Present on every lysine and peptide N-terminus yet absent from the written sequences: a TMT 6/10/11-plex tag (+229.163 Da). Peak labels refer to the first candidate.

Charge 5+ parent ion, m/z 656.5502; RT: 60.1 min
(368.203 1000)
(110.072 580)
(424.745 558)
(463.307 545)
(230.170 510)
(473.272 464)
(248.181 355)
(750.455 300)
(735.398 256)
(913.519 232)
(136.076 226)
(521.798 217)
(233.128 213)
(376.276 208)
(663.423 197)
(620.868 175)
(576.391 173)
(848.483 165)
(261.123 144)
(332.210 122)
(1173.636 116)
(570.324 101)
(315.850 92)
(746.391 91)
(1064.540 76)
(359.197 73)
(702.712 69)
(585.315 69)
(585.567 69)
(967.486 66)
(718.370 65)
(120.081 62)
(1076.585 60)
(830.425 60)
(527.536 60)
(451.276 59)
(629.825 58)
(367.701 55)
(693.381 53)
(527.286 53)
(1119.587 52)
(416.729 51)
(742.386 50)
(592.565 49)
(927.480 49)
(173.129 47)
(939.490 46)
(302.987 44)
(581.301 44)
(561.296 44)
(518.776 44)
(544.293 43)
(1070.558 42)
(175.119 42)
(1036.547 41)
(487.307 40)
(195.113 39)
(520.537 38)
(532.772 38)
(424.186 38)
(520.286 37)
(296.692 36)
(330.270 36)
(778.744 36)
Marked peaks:
110.07,immonium H
120.08,immonium F
136.08,immonium Y
195.11,internal PP
230.17,whole tag
233.13,internal PY-CO
261.12,internal PY
359.20,b(4)-H2O++
368.20,b(4)++
376.28,y(1)
424.19,internal PYY
424.75,b(5)++
463.31,y(2)
473.27,b(6)++
487.31,internal EK
521.80,b(7)++
570.32,b(8)++
576.39,y(3)
663.42,y(4)
702.71,b(14)+++
718.37,b(4)-NH3
735.40,b(4)
746.39,y(15)+++
750.46,y(5)
778.74,y(16)+++
830.43,internal PMDEK
848.48,b(5)
913.52,y(6)
927.48,internal PPMDEK
939.49,b(20)+++
967.49,internal PMDEKH
1070.56,y(14)++
1076.59,y(7)
1173.64,y(8)
Sequence: RSFDIPPPPMDEKHPYYSSISK (0.99)
Backbone bonds with an ion: 13 of 21; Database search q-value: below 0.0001; Protein match: Phosphoglycerate mutase (PGAM2, A0A9L0TKB5); Observed mass: 3277.715 Da; Order not shown by the fragments: R1-D4, P9-H14

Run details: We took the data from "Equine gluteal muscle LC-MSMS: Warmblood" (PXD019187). Organism of origin: Equus caballus. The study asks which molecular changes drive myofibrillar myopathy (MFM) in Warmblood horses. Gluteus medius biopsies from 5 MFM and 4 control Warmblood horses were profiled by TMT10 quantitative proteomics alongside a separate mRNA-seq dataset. Sample conditions: strain: Warmblood; material: gluteus medius muscle; mixed groups: myofibrillar myopathy and control horses in one TMT10 set; extract: RIPA buffer protein extract, tryptic peptides. The digesting enzyme was trypsin. Mass spectrometer: Q Exactive HF.